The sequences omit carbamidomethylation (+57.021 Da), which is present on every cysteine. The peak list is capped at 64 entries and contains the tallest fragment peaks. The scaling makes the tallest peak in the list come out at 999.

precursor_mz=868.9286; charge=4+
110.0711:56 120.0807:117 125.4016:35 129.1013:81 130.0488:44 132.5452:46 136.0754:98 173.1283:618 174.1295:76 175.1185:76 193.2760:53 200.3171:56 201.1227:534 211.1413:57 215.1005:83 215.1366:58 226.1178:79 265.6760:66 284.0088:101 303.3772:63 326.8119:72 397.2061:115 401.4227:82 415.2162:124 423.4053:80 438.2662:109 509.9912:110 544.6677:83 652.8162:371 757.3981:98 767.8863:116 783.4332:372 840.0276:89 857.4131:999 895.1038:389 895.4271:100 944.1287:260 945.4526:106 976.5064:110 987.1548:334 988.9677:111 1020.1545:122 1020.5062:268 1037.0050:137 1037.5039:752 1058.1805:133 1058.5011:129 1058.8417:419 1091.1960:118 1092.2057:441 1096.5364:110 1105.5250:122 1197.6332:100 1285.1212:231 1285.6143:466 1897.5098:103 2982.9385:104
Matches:
1. SIVDVEFLPVYHPSPEESRDPTLYANN[Deamidated]VQR: 0.40
2. SIVDVEFLPVYHPSPEESRDPTLYAN[Deamidated]NVQR: 0.30
3. SIVDVEFLPVYHPSPEESRDPTLYANNVQ[Deamidated]R: 0.20
Too few site-determining ions to place the modification firmly.
Protein match: Lysophospholipid acyltransferase LPCAT4 (LPCAT4, Q643R3)
Position in protein: 262-291
Species: Homo sapiens
Fragment assignments, assuming the first:
m/z 110.07: imm(H)
m/z 120.08: imm(F)
m/z 136.08: imm(Y)
m/z 173.13: a2
m/z 174.13: a2+i
m/z 175.12: y1
m/z 201.12: b2
m/z 215.10: internal VD
m/z 215.14: internal TL
m/z 397.21: b4-H2O
m/z 415.22: b4
m/z 767.89: y13(2+)
m/z 857.41: y22(3+)
m/z 895.10: y23(3+)
m/z 944.13: y24(3+)
m/z 945.45: y16(2+)
m/z 987.15: y25(3+)
m/z 988.97: y17(2+)
m/z 1020.15: y26(3+)
m/z 1037.50: y18(2+)
m/z 1058.50: y27(3+)
m/z 1058.84: y27(3+)+i
m/z 1285.61: y22(2+)

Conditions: The analysed material came from Homo sapiens. The data were collected using HCD fragmentation.